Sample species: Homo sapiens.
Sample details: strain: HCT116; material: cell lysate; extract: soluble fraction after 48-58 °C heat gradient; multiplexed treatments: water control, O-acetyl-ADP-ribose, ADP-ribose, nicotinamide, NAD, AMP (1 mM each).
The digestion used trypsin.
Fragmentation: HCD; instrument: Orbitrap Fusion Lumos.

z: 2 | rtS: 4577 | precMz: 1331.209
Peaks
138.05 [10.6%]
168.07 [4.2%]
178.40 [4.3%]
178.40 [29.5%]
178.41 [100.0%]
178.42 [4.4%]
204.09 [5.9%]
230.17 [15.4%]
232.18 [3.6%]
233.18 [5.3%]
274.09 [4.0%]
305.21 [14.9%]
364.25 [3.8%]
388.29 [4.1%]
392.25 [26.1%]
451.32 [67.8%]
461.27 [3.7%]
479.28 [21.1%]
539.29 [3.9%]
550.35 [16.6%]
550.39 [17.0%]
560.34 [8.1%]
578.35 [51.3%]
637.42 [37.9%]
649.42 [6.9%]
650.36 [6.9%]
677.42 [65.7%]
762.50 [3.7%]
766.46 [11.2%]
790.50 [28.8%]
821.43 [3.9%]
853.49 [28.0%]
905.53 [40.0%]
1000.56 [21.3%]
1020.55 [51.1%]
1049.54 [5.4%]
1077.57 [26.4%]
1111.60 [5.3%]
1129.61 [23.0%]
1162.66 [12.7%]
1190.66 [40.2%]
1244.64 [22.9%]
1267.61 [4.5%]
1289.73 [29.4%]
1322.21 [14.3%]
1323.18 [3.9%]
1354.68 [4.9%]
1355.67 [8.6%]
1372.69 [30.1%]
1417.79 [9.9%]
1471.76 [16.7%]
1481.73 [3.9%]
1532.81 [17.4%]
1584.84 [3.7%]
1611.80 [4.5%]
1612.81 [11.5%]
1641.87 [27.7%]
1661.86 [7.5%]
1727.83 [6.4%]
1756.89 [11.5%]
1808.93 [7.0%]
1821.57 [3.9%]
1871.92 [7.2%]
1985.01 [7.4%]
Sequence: [TMTpro]-SSVVLDDGLVQDEFSESVK[TMTpro]
Match probability: 0.99
Alternative assignments: none close
PTMs: a TMTpro tag on the N-terminus and a TMTpro tag on K19
Formula: C104[13C]14H191N23[15N]4O41
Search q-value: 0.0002
Source protein: Leucyl-cystinyl aminopeptidase (LNPEP, Q9UIQ6)
Protein positions: 335-353
Peak identities: y1 at 451.32, b4 at 677.42, b3 at 578.35, b7 at 1020.55, b9 at 1190.66, b6 at 905.53, y3 at 637.42, y9 at 1372.69, b10 at 1289.73, b5 at 790.50, y5 at 853.49, y12 at 1641.87, b8 at 1077.57, b1 at 392.25, y7 at 1129.61, y8 at 1244.64, y6 at 1000.56, b2 at 479.28, b12 at 1532.81, y2 at 550.39, y10 at 1471.76, a3 at 550.35, cleaved tag at 305.21, prec-H2O++ at 1322.21, a9 at 1162.66, y13 at 1756.89, y4 at 766.46, b11 at 1417.79, y9-NH3 at 1355.67, b3-H2O at 560.34, b13 at 1661.86, y15 at 1985.01, y14 at 1871.92, b14 at 1808.93, a4 at 649.42, y7-H2O at 1111.60, y9-H2O at 1354.68, y12++ at 821.43, a1 at 364.25, a5 at 762.50, b2-H2O at 461.27, y11 at 1584.84